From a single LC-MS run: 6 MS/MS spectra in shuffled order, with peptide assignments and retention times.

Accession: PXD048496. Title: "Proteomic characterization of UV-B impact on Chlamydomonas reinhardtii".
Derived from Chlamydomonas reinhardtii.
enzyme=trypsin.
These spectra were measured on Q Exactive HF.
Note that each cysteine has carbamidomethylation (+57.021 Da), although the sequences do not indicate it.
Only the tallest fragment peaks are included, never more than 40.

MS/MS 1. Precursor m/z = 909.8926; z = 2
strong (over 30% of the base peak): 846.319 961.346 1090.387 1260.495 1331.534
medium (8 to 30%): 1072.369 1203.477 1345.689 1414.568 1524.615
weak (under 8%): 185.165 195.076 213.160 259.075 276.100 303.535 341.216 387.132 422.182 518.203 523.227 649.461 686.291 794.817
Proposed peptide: VLQM[Oxidation]AGIEDCYTCSR
Estimated probability: 99%
Fragment assignments: 422.182 y3, 523.227 y4, 686.291 y5, 846.319 y6, 961.346 y7, 1090.387 y8, 1203.477 y9, 1260.495 y10, 1331.534 y11, 213.160 b2, 341.216 b3, 1072.369 y8-H2O, 1414.568 y12-CH4SO, 794.817 y13-H2O^2, 185.165 a2, 276.100 int QM[Oxidation]
tR = 19.8 min

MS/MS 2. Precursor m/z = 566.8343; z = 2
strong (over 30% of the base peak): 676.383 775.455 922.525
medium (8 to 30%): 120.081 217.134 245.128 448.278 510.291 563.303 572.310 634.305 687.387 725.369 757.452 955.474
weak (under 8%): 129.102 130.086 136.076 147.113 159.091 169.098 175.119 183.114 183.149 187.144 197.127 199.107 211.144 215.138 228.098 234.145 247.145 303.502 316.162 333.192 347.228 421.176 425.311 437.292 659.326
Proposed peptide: LPFVIDTLSK
Estimated probability: 99%
Fragment assignments: 147.113 y1, 234.145 y2, 347.228 y3, 448.278 y4, 563.303 y5, 676.383 y6, 775.455 y7, 922.525 y8, 510.291 y9^2, 211.144 b2, 129.102 y1-H2O, 130.086 y1-NH3, 757.452 y7-H2O, 183.149 a2, 187.144 int TL-CO, 197.127 int TL-H2O, 215.138 int TL, 217.134 int PF-CO, 245.128 int PF, 247.145 int FV, 572.310 int PFVID, 120.081 immonium F
tR = 62.1 min

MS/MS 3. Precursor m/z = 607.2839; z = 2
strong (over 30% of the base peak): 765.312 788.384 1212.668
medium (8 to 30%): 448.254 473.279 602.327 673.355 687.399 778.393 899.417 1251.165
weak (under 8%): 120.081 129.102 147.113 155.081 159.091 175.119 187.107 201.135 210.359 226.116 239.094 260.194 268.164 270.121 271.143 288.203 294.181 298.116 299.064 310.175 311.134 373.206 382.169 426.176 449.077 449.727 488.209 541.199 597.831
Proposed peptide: [Gln->pyro-Glu]-QWQDAENALR
Estimated probability: 99%
Fragment assignments: 175.119 y1, 288.203 y2, 473.279 y4, 602.327 y5, 673.355 y6, 788.384 y7, 298.116 b2, 426.176 b3, 541.199 b4, 899.417 y8-NH3, 449.727 y8-H2O^2, 270.121 a2, 159.091 immonium W
tR = 50.0 min

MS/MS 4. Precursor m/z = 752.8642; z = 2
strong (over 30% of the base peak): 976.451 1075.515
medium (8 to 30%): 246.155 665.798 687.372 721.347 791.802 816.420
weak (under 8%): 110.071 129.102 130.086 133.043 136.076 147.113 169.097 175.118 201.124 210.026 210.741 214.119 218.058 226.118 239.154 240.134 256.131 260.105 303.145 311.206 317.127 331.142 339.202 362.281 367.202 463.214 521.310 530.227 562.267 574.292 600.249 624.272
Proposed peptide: LGCVVCELAAADAR
Estimated probability: 99%
Fragment assignments: 175.118 y1, 246.155 y2, 574.292 y6, 687.372 y7, 816.420 y8, 976.451 y9, 1075.515 y10, 331.142 b3, 303.145 a3, 214.119 int AAA, 218.058 int GC, 260.105 int CV, 317.127 int GCV, 133.043 immonium C(cam)
tR = 40.8 min

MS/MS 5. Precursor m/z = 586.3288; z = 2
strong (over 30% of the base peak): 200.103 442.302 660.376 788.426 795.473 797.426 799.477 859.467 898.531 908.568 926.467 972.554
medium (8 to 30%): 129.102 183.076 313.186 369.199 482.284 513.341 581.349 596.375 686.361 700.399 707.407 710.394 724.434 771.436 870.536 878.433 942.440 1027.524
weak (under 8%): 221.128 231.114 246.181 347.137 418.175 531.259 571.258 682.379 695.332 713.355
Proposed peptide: AQLAQM[Oxidation]APVVK
Estimated probability: 99%
Fragment assignments: 246.181 y2, 442.302 y4, 513.341 y5, 660.376 y6, 788.426 y7, 859.467 y8, 972.554 y9, 200.103 b2, 313.186 b3, 926.467 b9, 129.102 y1-H2O, 596.375 y6-CH4SO, 724.434 y7-CH4SO, 795.473 y8-CH4SO, 183.076 b2-NH3, 347.137 int AQM[Oxidation], 418.175 int AQM[Oxidation]A
tR = 13.6 min

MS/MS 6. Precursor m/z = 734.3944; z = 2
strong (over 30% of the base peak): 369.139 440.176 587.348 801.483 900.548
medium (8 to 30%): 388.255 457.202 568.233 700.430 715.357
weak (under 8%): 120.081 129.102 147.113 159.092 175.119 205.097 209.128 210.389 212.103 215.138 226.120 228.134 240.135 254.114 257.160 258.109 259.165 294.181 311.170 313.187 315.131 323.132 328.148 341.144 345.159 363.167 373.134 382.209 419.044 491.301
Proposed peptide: [Gln->pyro-Glu]-QAADAQVTIAQLQK
Estimated probability: 99%
Fragment assignments: 147.113 y1, 388.255 y3, 587.348 y5, 700.430 y6, 801.483 y7, 900.548 y8, 254.114 b3, 369.139 b4, 440.176 b5, 568.233 b6, 129.102 y1-H2O, 257.160 y2-H2O, 226.120 a3, 341.144 a4, 215.138 int TI, 228.134 int QV, 258.109 int AAD, 313.187 int IAQ, 315.131 int DAQ
tR = 42.3 min